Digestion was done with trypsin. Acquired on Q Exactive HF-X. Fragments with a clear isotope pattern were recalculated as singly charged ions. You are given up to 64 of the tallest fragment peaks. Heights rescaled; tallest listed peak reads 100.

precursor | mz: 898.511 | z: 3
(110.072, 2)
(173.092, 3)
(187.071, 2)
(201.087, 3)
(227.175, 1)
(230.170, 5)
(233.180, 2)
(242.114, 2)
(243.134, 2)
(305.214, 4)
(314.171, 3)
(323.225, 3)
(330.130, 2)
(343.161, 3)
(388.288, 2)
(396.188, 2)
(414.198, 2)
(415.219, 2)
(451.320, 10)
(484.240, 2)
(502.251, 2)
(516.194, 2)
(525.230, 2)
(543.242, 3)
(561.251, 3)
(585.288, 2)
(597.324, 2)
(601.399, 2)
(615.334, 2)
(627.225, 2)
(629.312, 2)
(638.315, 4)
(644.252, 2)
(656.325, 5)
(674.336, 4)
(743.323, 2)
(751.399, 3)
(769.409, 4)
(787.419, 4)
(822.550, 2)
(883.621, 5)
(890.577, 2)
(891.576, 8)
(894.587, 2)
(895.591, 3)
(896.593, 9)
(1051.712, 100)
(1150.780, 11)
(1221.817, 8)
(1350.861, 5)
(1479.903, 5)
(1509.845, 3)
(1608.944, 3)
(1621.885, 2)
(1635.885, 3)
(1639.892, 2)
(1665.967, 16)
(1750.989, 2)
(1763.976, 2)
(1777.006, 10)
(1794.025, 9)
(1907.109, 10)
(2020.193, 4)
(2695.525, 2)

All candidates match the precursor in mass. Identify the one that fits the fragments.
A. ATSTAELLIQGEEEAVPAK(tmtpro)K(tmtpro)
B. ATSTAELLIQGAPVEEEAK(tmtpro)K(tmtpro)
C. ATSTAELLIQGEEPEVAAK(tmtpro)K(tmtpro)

A.

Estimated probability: 99%
Fragment matches:
- y1, 451.320
- y2, 883.621
- y4, 1051.712
- y5, 1150.780
- y6, 1221.817
- y7, 1350.861
- y8, 1479.903
- y9, 1608.944
- y10, 1665.967
- y11, 1794.025
- y12, 1907.109
- y13, 2020.193
- b2, 173.092
- b6, 561.251
- b7, 674.336
- b8, 787.419
- y11-NH3, 1777.006
- b3-H2O, 242.114
- b4-H2O, 343.161
- b5-H2O, 414.198
- b6-H2O, 543.242
- b7-H2O, 656.325
- b8-H2O, 769.409
- int(GE), 187.071
- int(AE), 201.087
- int(LL), 227.175
- int(EL), 243.134
- int(AEL), 314.171
- int(EEA), 330.130
- int(TAEL), 415.219
- int(PAK(tmtpro)), 601.399
- intact tag, 305.214